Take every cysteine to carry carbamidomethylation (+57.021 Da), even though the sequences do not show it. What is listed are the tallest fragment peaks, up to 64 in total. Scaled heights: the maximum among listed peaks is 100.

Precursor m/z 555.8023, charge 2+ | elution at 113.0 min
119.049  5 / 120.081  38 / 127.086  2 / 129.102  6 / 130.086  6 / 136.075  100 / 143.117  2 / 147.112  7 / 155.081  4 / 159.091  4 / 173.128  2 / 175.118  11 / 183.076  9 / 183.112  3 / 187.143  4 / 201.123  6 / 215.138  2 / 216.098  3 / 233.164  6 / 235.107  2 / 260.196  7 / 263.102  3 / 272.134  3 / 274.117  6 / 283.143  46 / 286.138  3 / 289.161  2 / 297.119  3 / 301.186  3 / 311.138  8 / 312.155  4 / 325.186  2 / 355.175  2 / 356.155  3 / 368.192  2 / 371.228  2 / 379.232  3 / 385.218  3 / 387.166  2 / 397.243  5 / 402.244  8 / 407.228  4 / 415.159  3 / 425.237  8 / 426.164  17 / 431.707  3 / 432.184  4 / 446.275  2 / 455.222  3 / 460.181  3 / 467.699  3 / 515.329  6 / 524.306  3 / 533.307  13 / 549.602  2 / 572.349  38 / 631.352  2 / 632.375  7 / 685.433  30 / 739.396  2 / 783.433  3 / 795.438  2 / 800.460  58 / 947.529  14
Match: YFDLGILNR
How sure: 0.99
Other contenders: nothing close
Modifications: none | Molecular formula: C52H79N13O14 | Monoisotopic mass: 1109.5869 Da | Explained intensity: 69% | Bonds covered: 8 of 8 | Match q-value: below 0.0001 | Order taken from the database: none
Ions assigned: 120.081: F immonium | 136.075: Y immonium | 175.118: y1 | 235.107: int FD-CO | 263.102: int FD | 272.134: y2-NH3 | 283.143: a2 | 286.138: int DLG | 289.161: y2 | 311.138: b2 | 385.218: y3-NH3 | 402.244: y3 | 426.164: b3 | 515.329: y4 | 572.349: y5 | 685.433: y6 | 783.433: y7-NH3 | 800.460: y7 | 947.529: y8

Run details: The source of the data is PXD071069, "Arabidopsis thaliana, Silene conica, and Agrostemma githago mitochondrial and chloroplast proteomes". Conditions of this sample: organism: Arabidopsis thaliana; strain: Col-0; material: purified chloroplasts from rosette leaves; time: about 9 weeks after sowing; medium: potting mix, short day (10 h light); extract: PreOmics iST lysis, S-trap tryptic digest. The proteins were cleaved with trypsin. Fragmentation: HCD; instrument: Q Exactive HF.